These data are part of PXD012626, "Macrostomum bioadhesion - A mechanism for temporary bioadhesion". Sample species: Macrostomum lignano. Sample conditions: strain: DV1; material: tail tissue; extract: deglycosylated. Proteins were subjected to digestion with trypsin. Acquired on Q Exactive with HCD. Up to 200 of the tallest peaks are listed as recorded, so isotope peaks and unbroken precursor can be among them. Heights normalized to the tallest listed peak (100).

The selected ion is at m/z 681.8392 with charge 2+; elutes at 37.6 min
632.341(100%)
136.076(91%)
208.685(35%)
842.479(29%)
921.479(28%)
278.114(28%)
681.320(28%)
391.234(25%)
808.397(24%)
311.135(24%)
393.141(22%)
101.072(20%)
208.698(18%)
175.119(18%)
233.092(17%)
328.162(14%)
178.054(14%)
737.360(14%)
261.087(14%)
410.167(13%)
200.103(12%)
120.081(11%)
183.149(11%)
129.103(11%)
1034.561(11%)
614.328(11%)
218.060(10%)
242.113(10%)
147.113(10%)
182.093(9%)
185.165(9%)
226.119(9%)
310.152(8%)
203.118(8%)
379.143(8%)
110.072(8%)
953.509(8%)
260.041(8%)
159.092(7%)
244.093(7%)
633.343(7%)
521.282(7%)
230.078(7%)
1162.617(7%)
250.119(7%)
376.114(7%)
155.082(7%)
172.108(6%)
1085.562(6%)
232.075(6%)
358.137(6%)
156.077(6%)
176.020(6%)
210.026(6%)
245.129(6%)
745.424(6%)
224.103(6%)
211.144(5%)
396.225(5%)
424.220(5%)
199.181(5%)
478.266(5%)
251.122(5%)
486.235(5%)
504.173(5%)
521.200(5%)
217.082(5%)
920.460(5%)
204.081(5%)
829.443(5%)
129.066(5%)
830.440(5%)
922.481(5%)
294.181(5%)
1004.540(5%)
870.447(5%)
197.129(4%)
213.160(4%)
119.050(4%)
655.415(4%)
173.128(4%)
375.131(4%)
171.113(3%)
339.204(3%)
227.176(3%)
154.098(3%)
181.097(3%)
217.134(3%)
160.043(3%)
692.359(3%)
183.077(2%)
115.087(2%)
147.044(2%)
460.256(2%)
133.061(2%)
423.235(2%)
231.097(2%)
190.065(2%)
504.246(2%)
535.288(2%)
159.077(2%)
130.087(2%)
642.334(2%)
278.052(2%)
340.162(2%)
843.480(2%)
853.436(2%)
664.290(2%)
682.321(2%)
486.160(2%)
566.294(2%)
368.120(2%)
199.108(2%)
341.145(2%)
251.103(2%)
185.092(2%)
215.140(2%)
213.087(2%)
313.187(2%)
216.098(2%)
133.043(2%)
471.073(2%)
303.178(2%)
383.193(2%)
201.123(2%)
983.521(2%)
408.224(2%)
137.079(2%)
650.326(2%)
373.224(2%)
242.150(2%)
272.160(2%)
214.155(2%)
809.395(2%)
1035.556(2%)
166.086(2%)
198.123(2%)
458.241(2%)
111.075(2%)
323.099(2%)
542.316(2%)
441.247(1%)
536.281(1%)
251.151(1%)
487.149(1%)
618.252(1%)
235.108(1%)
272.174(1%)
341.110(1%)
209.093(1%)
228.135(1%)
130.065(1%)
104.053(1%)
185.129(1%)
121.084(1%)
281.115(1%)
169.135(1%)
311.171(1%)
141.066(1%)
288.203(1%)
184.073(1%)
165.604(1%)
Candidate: YNDQPIPGSPFK (prob. 99%)
Chemical formula: C63H91N15O19; Calculated monoisotopic mass: 1361.6616 Da; Precursor mass error: +1.7 ppm; Matched intensity: 48%; Bonds covered: 10 of 11; Neutral mass: 1361.664 Da; Order not shown by the fragments: Y1-N2
Fragment annotation:
  101.072 Imm-Q
  120.081 Imm-F
  121.084 Imm-F 13C
  129.103 y1-H2O
  130.087 y1-NH3
  136.076 Imm-Y
  137.079 Imm-Y 13C
  147.113 y1
  155.082 internal PG
  183.149 internal PI-CO
  185.092 internal SP
  198.123 internal QP-CO
  211.144 internal PI
  216.098 internal DQ-CO
  217.134 internal PF-CO
  224.103 internal PGS-H2O
  226.119 internal QP
  230.078 internal ND
  242.113 internal PGS
  244.093 internal DQ
  245.129 internal PF
  250.119 a2
  261.087 b2-NH3
  278.114 b2
  294.181 y2
  339.204 internal QPI
  341.145 internal DQP
  358.137 internal NDQ
  373.224 y3-H2O
  375.131 b3-H2O
  376.114 b3-NH3
  391.234 y3
  393.141 b3
  460.256 y4-H2O
  478.266 y4
  486.235 internal PGSPF
  504.173 b4-NH3
  521.200 b4
  535.288 y5
  614.328 y6-H2O
  618.252 b5
  632.341 y6
  633.343 y6 13C
  745.424 y7
  842.479 y8
  843.480 y8 13C
  953.509 y9-NH3
  1085.562 y10